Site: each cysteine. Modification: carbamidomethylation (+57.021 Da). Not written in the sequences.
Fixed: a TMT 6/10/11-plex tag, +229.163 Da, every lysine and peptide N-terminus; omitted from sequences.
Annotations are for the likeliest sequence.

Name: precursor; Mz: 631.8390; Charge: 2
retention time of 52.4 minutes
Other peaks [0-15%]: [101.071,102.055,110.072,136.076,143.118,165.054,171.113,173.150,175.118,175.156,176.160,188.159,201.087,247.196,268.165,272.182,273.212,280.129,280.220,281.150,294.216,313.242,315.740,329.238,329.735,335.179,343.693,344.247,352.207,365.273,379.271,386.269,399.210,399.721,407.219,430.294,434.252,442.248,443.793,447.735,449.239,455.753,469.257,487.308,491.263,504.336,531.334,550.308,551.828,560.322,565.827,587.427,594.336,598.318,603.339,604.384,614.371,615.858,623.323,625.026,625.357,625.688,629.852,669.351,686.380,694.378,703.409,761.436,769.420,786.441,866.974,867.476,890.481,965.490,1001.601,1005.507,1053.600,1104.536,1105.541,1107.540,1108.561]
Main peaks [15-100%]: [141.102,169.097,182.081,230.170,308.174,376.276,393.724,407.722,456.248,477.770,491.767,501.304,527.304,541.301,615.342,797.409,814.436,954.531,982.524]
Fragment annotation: 182.08 [y1] | 281.15 [y2] | 449.24 [y4] | 386.27 [b1] | 615.34 [b3] | 686.38 [b4] | 343.69 [b4++] | 814.44 [b5] | 407.72 [b5++] | 456.25 [b6++] | 982.52 [b7] | 491.77 [b7++] | 541.30 [b8++] | 598.32 [b3-NH3] | 669.35 [b4-NH3] | 335.18 [b4-NH3++] | 797.41 [b5-NH3] | 399.21 [b5-NH3++] | 447.74 [b6-NH3++] | 786.44 [a5] | 954.53 [a7] | 623.32 [parent-NH3++] | 141.10 [internal PA-CO] | 143.12 [internal AV-CO] | 169.10 [internal PA] | 171.11 [internal AV] | 268.17 [internal PAV] | 101.07 [imm(Q)] | 136.08 [imm(Y)] | 230.17 [cleaved tag]
Best match: RNDAQPAVY [firm]
Chemical formula: C52[13C]4H88N15[15N]O17
Intensity explained: 57%
Backbone bonds with an ion: 7 of 8
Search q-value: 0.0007
Organism: Canis lupus
Precursor neutral mass: 1261.663 Da
Cleavage: one end was not made by the enzyme

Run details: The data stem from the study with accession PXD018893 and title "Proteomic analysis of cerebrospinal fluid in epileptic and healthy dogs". The sample derives from Canis lupus familiaris. The sample: material: cerebrospinal fluid. Proteolysis: trypsin. Instrument for these spectra: Q Exactive Plus.